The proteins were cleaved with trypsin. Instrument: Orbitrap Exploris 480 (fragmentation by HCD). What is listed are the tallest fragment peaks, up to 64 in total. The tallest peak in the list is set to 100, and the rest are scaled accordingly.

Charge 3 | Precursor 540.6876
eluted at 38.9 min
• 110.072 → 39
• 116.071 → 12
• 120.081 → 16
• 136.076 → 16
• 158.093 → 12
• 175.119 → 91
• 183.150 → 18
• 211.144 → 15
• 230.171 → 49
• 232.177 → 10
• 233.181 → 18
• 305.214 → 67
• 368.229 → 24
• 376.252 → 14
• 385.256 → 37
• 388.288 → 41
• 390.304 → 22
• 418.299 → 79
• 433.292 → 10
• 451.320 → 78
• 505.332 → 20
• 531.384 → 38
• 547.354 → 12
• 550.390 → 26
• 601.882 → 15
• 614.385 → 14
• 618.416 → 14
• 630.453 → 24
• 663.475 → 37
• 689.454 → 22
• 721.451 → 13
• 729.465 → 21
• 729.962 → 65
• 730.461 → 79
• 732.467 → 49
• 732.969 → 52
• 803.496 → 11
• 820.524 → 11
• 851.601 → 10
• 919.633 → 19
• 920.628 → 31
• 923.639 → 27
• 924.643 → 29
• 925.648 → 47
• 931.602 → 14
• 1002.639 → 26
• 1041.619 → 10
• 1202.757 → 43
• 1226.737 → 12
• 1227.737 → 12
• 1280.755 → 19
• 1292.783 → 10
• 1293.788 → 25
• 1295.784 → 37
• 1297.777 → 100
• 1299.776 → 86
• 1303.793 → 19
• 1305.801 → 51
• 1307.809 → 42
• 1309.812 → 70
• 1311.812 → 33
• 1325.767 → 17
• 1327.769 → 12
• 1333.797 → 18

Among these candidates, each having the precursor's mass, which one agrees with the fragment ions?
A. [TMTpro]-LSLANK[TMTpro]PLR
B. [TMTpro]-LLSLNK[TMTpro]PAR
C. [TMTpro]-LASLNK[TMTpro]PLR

A, that is, [TMTpro]-LSLANK[TMTpro]PLR. Matches among the b and y ions: 11 for A, 7 for B and 8 for C.

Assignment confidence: 99%
Ions assigned:
y1-NH3: 158.093
y1: 175.119
cleaved tag: 305.214
y3-NH3: 368.229
y3: 385.256
a1: 390.304
b1: 418.299
b2: 505.332
y8 2+: 601.882
b3: 618.416
b4: 689.454
b5: 803.496
y5: 931.602
y6: 1002.639
y8: 1202.757